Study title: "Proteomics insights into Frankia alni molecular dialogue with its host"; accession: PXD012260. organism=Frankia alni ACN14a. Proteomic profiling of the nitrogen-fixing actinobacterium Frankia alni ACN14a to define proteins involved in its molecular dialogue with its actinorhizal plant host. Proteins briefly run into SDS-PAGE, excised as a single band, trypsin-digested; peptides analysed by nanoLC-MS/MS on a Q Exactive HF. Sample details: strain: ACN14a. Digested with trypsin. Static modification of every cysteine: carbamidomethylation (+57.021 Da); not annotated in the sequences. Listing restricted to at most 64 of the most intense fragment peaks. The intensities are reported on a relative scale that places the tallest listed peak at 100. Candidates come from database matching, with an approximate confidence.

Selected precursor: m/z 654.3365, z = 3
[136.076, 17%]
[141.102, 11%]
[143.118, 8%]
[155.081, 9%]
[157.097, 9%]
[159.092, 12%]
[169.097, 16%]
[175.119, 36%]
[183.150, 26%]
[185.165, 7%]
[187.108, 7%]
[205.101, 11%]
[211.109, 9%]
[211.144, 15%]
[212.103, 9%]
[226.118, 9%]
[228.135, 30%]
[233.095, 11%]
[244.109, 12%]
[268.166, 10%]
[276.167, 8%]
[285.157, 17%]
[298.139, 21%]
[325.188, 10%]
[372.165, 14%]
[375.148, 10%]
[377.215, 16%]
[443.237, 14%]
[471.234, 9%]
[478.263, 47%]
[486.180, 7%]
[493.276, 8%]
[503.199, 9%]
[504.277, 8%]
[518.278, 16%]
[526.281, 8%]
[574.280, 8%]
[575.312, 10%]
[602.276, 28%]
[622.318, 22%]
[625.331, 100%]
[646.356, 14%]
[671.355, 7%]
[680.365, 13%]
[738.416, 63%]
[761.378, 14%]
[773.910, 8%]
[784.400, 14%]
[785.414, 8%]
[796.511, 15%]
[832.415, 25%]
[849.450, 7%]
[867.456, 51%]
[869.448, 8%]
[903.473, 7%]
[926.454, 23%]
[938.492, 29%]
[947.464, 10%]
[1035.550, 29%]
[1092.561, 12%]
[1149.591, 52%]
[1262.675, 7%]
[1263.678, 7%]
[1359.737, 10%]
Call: VQGWMPLGGPAELFTTTR - secure
Mods: none
Monoisotopic mass: 1959.9877 Da
Precursor error: +0.0 ppm
Bond coverage: 16 of 17
Source protein: Alkanesulfonate monooxygenase (FMNH2-dependent aliphatic sulfonate monooxygenase 1) (FRAAL3305, Q0RKK9)
Location: 198-215
Species: Frankia alni
Measured neutral mass: 1959.988 Da
Explained peaks:
[136.076, 17%] = n/a
[141.102, 11%] = int(PA-CO)
[143.118, 8%] = n/a
[155.081, 9%] = int(GP)
[157.097, 9%] = n/a
[159.092, 12%] = Imm-W
[169.097, 16%] = int(PA)
[175.119, 36%] = y1
[183.150, 26%] = int(PL-CO)
[185.165, 7%] = n/a
[187.108, 7%] = n/a
[205.101, 11%] = n/a
[211.109, 9%] = b2-NH3
[211.144, 15%] = int(PL)
[212.103, 9%] = int(GGP)
[226.118, 9%] = int(GPA)
[228.135, 30%] = b2
[233.095, 11%] = n/a
[244.109, 12%] = int(GW)
[268.166, 10%] = int(PLG)
[276.167, 8%] = y2
[285.157, 17%] = b3
[298.139, 21%] = int(PAE)
[325.188, 10%] = int(PLGG)
[372.165, 14%] = int(QGW)
[375.148, 10%] = int(GWM)
[377.215, 16%] = y3
[443.237, 14%] = a4
[471.234, 9%] = b4
[478.263, 47%] = y4
[486.180, 7%] = n/a
[493.276, 8%] = int(PLGGPA)
[503.199, 9%] = n/a
[504.277, 8%] = n/a
[518.278, 16%] = y9++
[526.281, 8%] = n/a
[574.280, 8%] = a5
[575.312, 10%] = n/a
[602.276, 28%] = b5
[622.318, 22%] = n/a
[625.331, 100%] = y5
[646.356, 14%] = n/a
[671.355, 7%] = y13-H2O++
[680.365, 13%] = y13++
[738.416, 63%] = y6
[761.378, 14%] = n/a
[773.910, 8%] = n/a
[784.400, 14%] = n/a
[785.414, 8%] = n/a
[796.511, 15%] = n/a
[832.415, 25%] = n/a
[849.450, 7%] = y7-H2O
[867.456, 51%] = y7
[869.448, 8%] = n/a
[903.473, 7%] = n/a
[926.454, 23%] = b9
[938.492, 29%] = y8
[947.464, 10%] = n/a
[1035.550, 29%] = y9
[1092.561, 12%] = y10
[1149.591, 52%] = y11
[1262.675, 7%] = y12
[1263.678, 7%] = y12 13C
[1359.737, 10%] = y13